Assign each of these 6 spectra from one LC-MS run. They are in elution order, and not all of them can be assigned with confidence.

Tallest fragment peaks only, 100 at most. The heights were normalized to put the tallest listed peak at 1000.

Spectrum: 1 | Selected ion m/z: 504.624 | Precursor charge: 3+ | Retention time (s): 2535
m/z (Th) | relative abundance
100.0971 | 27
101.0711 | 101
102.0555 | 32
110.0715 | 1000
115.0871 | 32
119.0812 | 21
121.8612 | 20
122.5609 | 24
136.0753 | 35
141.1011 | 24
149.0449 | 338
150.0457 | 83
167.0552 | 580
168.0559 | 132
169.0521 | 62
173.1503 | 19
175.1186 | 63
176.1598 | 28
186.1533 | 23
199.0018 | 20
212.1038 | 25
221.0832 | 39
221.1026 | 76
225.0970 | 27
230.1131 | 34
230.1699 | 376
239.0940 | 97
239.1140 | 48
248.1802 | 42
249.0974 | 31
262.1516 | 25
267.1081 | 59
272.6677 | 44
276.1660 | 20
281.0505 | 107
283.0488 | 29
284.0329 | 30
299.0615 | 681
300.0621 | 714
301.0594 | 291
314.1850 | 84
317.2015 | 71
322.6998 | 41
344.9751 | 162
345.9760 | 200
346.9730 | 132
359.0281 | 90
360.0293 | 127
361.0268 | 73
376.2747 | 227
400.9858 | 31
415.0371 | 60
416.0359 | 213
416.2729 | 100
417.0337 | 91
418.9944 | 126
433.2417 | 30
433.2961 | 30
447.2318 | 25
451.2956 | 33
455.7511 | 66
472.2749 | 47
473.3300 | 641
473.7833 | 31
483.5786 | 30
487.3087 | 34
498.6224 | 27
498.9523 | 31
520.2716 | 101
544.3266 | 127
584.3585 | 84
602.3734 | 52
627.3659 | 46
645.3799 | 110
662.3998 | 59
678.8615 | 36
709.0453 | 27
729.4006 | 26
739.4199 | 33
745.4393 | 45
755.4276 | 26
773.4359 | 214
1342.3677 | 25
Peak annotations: 376.2747: y1; 473.3300: y2; 602.3734: y3; 739.4199: y4; 317.2015: b1; 416.2729: b2; 544.3266: b3; 645.3799: b4; 773.4359: b5; 455.7511: b6^2; 520.2716: b7^2; 584.3585: y3-H2O; 627.3659: b4-H2O; 755.4276: b5-H2O; 447.2318: b6-NH3^2; 745.4393: a5; 498.6224: prec-H2O^3; 498.9523: prec-NH3^3; 101.0711: Imm-Q; 102.0555: Imm-E; 110.0715: Imm-H; 230.1699: cleaved tag
Peptide: [TMT6plex]-SVQTQHEPK[TMT6plex] (prob. 99%)
Bonds covered: 8 of 8
Measured neutral mass: 1510.850 Da
Stretches of unproven order: none

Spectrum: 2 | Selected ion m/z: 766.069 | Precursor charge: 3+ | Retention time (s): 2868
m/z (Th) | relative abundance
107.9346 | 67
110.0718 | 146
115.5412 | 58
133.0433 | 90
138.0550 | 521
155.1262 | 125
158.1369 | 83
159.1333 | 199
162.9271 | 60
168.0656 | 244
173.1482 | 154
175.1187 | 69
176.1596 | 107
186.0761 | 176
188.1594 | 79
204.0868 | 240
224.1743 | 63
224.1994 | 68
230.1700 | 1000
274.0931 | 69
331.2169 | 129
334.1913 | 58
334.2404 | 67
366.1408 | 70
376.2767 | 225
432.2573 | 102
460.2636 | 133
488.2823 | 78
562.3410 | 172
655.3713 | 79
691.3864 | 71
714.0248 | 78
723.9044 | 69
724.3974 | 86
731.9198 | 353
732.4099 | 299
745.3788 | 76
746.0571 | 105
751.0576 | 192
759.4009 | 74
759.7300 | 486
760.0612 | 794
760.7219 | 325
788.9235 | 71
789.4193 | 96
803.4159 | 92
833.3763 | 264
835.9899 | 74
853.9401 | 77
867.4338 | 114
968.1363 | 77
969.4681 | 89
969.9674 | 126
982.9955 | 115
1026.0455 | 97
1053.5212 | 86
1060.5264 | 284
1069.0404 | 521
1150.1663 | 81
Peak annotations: 376.2767: y1; 562.3410: y3; 691.3864: y4; 731.9198: y8^2; 853.9401: y10^2; 982.9955: y12^2; 331.2169: b1; 460.2636: b2; 833.3763: b5; 867.4338: b10^2; 759.7300: prec-H2O^3; 760.0612: prec-NH3^3; 230.1700: cleaved tag
Peptide: [TMT6plex]-TEEEDRK[TMT6plex]EEEGEK[TMT6plex] picked at isotope +1 (prob. 99%)
Bonds covered: 7 of 12
Measured neutral mass: 2295.185 Da (M+1 peak)
Stretches of unproven order: E4-D5, R6-E9, G11-E12

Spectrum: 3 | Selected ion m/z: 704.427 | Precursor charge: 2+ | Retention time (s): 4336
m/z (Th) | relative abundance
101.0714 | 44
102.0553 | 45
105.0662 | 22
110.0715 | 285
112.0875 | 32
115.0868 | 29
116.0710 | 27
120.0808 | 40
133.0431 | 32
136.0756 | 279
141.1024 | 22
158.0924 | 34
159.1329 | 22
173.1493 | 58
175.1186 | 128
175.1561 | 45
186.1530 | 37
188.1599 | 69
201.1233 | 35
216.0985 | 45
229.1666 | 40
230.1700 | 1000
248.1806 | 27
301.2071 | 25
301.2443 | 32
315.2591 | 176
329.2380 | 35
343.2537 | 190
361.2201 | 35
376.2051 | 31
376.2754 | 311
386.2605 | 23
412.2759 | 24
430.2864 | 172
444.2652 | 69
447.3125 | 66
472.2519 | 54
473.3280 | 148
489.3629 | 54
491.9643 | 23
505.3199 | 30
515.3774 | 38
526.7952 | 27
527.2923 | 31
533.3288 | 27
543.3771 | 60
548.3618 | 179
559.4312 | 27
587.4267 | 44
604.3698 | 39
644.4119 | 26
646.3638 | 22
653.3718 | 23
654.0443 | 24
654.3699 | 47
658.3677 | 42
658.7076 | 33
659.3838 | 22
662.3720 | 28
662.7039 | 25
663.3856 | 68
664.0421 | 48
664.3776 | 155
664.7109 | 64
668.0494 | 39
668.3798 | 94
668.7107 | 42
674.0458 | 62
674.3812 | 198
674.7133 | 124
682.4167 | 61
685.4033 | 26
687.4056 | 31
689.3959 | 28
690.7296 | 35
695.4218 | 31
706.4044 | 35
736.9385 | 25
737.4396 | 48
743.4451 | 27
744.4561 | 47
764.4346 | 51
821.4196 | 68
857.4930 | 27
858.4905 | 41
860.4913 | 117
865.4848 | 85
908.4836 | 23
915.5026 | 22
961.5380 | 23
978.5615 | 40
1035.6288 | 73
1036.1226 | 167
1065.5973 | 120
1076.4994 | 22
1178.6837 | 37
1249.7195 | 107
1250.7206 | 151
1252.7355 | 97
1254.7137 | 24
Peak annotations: 376.2754: y1; 447.3125: y2; 548.3618: y3; 663.3856: y4; 764.4346: y5; 865.4848: y6; 978.5615: y7; 1065.5973: y8; 343.2537: b1; 430.2864: b2; 644.4119: b4; 860.4913: b6; 961.5380: b7; 646.3638: y4-NH3; 412.2759: b2-H2O; 315.2591: a1; 515.3774: a3; 695.4218: prec-H2O^2; 230.1700: cleaved tag
Peptide: [TMT6plex]-ISITTDTAK[TMT6plex] (prob. 75%)
Measured neutral mass: 1406.839 Da

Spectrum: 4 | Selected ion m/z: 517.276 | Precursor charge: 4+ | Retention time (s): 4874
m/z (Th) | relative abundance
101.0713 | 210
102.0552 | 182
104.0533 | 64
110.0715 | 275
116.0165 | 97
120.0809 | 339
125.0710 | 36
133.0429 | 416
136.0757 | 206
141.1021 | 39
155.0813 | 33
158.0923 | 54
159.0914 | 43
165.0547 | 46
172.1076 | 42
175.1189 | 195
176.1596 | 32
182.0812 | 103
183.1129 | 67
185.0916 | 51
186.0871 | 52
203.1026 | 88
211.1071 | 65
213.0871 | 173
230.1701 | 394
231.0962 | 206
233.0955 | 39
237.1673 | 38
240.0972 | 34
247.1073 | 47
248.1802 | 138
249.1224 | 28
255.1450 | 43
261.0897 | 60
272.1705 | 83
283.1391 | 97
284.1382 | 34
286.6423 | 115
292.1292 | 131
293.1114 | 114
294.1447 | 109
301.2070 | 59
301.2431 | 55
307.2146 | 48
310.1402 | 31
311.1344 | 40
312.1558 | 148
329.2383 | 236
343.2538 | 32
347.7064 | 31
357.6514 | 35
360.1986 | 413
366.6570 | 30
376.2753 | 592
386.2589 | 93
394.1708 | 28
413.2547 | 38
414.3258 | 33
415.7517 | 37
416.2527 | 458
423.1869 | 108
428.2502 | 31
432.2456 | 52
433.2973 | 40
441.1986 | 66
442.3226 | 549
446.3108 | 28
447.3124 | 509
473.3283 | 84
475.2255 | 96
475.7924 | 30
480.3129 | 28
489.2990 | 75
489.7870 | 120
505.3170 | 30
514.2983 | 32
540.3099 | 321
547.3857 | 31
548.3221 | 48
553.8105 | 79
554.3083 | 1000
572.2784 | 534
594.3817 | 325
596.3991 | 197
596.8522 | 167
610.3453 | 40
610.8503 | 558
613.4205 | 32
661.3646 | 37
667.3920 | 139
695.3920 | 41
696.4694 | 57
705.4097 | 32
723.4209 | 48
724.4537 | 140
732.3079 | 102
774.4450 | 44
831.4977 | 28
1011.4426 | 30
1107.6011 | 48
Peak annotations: 175.1189: y1; 360.1986: y3; 475.2255: y4; 572.2784: y5; 286.6423: y5^2; 732.3079: y6; 366.6570: y6^2; 831.4977: b3; 416.2527: b3^2; 489.7870: b4^2; 1107.6011: b5; 554.3083: b5^2; 610.8503: b6^2; 667.3920: b7^2; 158.0923: y1-NH3; 357.6514: y6-H2O^2; 101.0713: Imm-Q; 102.0552: Imm-E; 120.0809: Imm-F; 133.0429: Imm-C(cam); 230.1701: cleaved tag
Peptide: [TMT6plex]-K[TMT6plex]EDFELLC[Carbamidomethyl]PDGQR picked at isotope +1 (prob. 99%)
Bonds covered: 9 of 12
Measured neutral mass: 2065.075 Da (M+1 peak)
Stretches of unproven order: K1-D3, G11-Q12

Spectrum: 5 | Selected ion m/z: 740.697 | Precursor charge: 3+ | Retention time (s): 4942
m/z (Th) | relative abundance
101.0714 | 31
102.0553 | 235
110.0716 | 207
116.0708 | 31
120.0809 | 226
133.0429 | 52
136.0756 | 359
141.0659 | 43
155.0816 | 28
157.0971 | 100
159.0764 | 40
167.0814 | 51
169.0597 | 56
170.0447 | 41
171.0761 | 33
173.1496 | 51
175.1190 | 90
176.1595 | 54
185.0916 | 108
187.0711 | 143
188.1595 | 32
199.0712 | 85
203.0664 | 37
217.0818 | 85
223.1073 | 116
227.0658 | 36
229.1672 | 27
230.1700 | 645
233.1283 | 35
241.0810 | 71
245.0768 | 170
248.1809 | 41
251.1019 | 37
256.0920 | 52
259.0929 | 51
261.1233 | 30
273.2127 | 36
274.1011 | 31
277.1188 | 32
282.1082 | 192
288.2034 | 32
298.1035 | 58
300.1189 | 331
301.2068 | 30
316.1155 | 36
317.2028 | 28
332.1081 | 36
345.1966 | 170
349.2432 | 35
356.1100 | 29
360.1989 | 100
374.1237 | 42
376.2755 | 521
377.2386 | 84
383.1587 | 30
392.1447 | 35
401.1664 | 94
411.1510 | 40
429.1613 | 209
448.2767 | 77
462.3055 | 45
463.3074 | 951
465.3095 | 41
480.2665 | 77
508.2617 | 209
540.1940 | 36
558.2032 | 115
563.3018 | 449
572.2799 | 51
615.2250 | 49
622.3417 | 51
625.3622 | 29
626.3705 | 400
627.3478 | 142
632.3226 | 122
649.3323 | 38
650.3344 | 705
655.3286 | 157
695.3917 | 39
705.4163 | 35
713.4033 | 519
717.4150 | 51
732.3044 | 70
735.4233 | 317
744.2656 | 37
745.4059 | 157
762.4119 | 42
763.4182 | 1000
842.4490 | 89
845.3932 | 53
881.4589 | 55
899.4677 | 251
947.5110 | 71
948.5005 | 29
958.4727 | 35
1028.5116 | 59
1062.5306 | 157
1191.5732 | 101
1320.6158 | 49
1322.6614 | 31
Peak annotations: 376.2755: y1; 463.3074: y2; 626.3705: y3; 713.4033: y4; 842.4490: y5; 899.4677: y6; 1028.5116: y7; 377.2386: b1; 448.2767: b2; 563.3018: b3; 650.3344: b4; 763.4182: b5; 947.5110: b7; 1062.5306: b8; 1191.5732: b9; 1320.6158: b10; 695.3917: y4-H2O; 881.4589: y6-H2O; 632.3226: b4-H2O; 745.4059: b5-H2O; 349.2432: a1; 622.3417: a4; 735.4233: a5; 157.0971: internal-PS-CO; 159.0764: internal-AD-CO; 167.0814: internal-PS-H2O; 185.0916: internal-PS; 187.0711: internal-AD; 199.0712: internal-ES-H2O; 203.0664: internal-DS; 217.0818: internal-ES; 223.1073: internal-SY-CO; 227.0658: internal-DE-H2O; 241.0810: internal-EE-H2O; 245.0768: internal-DE; 251.1019: internal-SY; 256.0920: internal-ADS-H2O; 259.0929: internal-EE; 274.1011: internal-ADS; 282.1082: internal-PSD-H2O; 298.1035: internal-EEG-H2O; 300.1189: internal-PSD; 316.1155: internal-EEG; 332.1081: internal-SDE; 429.1613: internal-PSDE; 558.2032: internal-PSDEE; 615.2250: internal-PSDEEG; 102.0553: Imm-E; 120.0809: Imm-F; 136.0756: Imm-Y; 230.1700: cleaved tag
Peptide: [TMT6plex]-FADSLPSDEEGESYSK[TMT6plex] picked at isotope +1 (prob. 99%)
Bonds covered: 14 of 15
Measured neutral mass: 2219.069 Da (M+1 peak)
Stretches of unproven order: P6-S7

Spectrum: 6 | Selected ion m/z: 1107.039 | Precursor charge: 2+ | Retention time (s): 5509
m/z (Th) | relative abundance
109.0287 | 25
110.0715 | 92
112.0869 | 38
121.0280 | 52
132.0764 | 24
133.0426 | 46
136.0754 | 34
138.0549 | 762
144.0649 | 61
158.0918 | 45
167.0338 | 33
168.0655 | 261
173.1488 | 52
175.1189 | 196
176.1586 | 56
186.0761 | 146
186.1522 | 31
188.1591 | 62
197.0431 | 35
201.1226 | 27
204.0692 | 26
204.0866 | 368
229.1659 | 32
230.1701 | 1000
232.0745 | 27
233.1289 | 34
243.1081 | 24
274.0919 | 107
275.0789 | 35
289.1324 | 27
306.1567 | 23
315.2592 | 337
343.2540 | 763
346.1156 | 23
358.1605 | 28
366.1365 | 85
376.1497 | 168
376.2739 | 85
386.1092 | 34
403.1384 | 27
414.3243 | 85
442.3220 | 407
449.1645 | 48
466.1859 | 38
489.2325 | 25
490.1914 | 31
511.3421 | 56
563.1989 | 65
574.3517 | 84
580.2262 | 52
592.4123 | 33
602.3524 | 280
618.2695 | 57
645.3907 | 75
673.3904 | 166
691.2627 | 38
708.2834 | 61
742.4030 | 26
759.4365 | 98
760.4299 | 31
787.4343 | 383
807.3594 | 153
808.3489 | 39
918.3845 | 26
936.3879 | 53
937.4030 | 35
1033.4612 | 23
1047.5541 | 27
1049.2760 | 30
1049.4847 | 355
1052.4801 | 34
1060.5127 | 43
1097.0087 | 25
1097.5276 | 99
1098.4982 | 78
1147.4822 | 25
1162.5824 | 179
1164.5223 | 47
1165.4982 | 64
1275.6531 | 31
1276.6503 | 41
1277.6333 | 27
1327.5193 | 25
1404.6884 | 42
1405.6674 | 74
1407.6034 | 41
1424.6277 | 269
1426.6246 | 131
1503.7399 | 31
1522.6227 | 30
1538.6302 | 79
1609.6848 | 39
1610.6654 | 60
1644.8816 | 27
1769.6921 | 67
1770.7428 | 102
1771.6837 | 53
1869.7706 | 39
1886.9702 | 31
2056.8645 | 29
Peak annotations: 175.1189: y1; 306.1567: y2; 466.1859: y3; 580.2262: y4; 708.2834: y5; 807.3594: y6; 936.3879: y7; 1049.4847: y8; 1164.5223: y9; 1424.6277: y11; 1609.6848: y13; 343.2540: b1; 442.3220: b2; 602.3524: b3; 673.3904: b4; 787.4343: b5; 1047.5541: b7; 1162.5824: b8; 1275.6531: b9; 1404.6884: b10; 158.0918: y1-NH3; 289.1324: y2-NH3; 449.1645: y3-NH3; 563.1989: y4-NH3; 691.2627: y5-NH3; 918.3845: y7-H2O; 1147.4822: y9-NH3; 1407.6034: y11-NH3; 315.2592: a1; 414.3243: a2; 574.3517: a3; 645.3907: a4; 759.4365: a5; 1097.0087: prec-H2O^2; 1097.5276: prec-NH3^2; 232.0745: internal-C[Carbamidomethyl]A; 243.1081: internal-QN; 275.0789: internal-NC[Carbamidomethyl]; 346.1156: internal-C[Carbamidomethyl]AN; 358.1605: internal-DLE; 376.1497: internal-PYD; 403.1384: internal-QNC[Carbamidomethyl]; 489.2325: internal-PYDL; 490.1914: internal-NPYD; 112.0869: Imm-R-NH3; 133.0426: Imm-C(cam); 136.0754: Imm-Y; 230.1701: cleaved tag; 1276.6503: b9 13C
Peptide: [TMT6plex]-LVC[Carbamidomethyl]ANPYDLEVQNC[Carbamidomethyl]MR picked at isotope +2 (prob. 99%)
Bonds covered: 14 of 15
Measured neutral mass: 2212.063 Da (M+2 peak)
Stretches of unproven order: P6-Y7

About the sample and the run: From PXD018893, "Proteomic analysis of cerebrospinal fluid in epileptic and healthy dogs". The sample is from Canis lupus familiaris. Cerebrospinal fluid proteomes of healthy dogs, dogs with idiopathic epilepsy with or without antiepileptic medication, and dogs with seizures due to structural brain abnormalities were compared. Individual samples were TMT-labelled and multiplexed with a pooled internal standard. Sample conditions: material: cerebrospinal fluid. Enzyme used for proteolysis: trypsin. The measurements were made on Q Exactive Plus.